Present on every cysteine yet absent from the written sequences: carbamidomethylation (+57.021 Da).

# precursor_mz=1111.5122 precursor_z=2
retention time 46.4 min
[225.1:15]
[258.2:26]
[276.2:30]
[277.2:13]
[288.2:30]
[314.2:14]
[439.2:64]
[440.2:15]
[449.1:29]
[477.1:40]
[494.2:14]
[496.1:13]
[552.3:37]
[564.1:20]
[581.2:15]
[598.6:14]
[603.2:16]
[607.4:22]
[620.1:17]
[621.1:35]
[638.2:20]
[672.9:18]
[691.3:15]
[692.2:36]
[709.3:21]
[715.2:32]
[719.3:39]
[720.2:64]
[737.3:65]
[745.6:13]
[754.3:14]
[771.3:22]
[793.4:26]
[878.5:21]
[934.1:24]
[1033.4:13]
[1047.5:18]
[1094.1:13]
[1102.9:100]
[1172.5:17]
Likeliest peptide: QLDHSGVPTDYMYYLYEK
Reliability: very strong
Runners-up: -
Mods: none
Formula: C102H144N22O32S
Error: +2.7 ppm
Cleavages seen: 12 of 17
Source protein: Uncharacterized protein YisT (yisT, O07939)
Position in protein: 147-164
Organism: Bacillus subtilis
Residues the ladder does not order: L2-H4, P8-D10, E17-K18
Peak identities: precursor-H2O²⁺ 1102.9, b7 737.3, y3 439.2, b4-NH3 477.1, b7-H2O 719.3, y4 552.3, y5 715.2, y2 276.2, y12²⁺ 793.4, y2-H2O 258.2, b11²⁺ 607.4, y6 878.5, a7 709.3, b6 638.2, b5-NH3 564.1, y17²⁺ 1047.5, b12²⁺ 672.9, y8 1172.5, b6-H2O 620.1, b2-NH3 225.1, y3 isotope 440.2, b5 581.2, b13²⁺ 754.3, b4 494.2, b10-NH3 1033.4

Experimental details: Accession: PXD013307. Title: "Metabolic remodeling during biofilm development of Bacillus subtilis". Sample organism: Bacillus subtilis subsp. subtilis NCIB 3610 = ATCC 6051 = DSM 10. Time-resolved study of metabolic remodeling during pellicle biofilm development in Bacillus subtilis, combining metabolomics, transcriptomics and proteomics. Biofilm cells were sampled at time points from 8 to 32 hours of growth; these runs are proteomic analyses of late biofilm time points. Experimental condition: strain: NCIB 3610; material: pellicle biofilm cells; time: 28 h. The proteins underwent trypsin digestion. Peptides were fragmented with HCD. Fragments were measured at unit resolution, so match them within 0.5 m/z.